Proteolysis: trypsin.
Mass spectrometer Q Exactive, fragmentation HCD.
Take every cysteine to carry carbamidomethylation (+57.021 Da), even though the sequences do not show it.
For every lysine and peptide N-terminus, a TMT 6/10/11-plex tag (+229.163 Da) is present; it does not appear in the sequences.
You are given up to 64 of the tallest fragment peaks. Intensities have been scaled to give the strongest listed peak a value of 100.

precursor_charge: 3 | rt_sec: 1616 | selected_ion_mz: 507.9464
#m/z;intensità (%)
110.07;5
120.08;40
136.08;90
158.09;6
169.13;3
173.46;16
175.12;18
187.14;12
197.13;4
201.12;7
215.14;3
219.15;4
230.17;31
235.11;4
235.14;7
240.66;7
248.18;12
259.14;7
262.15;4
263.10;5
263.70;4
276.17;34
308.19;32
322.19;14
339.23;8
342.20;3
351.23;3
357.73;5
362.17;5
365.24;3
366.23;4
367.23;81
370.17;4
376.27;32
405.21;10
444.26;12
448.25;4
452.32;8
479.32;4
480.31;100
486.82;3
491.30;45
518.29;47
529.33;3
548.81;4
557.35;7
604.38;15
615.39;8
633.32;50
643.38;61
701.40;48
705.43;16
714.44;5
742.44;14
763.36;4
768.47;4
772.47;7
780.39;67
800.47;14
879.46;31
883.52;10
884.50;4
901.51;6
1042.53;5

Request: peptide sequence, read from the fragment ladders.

Converting the precursor at m/z 507.9464 (3+) to neutral mass gives 1520.817 Da.

Reading the y ions from the C-terminus, with water plus a proton (19.018) as the start:
y1 175.12: +156.10 = R
y2 276.17: +101.05 = T
y3 405.21: +129.04 = E
y4 518.29: +113.08 = L/I
y5 633.32: +115.03 = D
y6 780.39: +147.07 = F
y7 879.46: +99.07 = V
y8 1042.53: +163.07 = Y
MH+ minus the last y ion: 479.29 = tentatively H + L/I, after taking off the terminal +229.16, order unknown

b ladder as read from the N-terminus, with a proton (1.007) as the base:
b1 367.23: +366.22 = H with the terminal +229.16
b2 480.31: +113.08 = L/I
b3 643.38: +163.07 = Y
b4 742.44: +99.06 = V

We match the spectrum to HLYVFDLETR, calculated mass 1520.819 Da. The steps do not tell L from I, so the letters chosen there are not shown by the ladders.

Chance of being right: 99%
Fragment assignments:
y1 175.12
y2 276.17
y3 405.21
y4 518.29
y5 633.32
y6 780.39
y7 879.46
y8 1042.53
b1 367.23
b2 480.31
b2 2+ 240.66
b3 643.38
b3 2+ 322.19
b4 742.44
y1-NH3 158.09
y2-NH3 259.14
y6-NH3 763.36
a1 339.23
a2 452.32
a3 615.39
a4 714.44
internal-FD-CO 235.11
internal-FD 263.10
internal-VFD 362.17
H immonium 110.07
F immonium 120.08
Y immonium 136.08
tag ion 230.17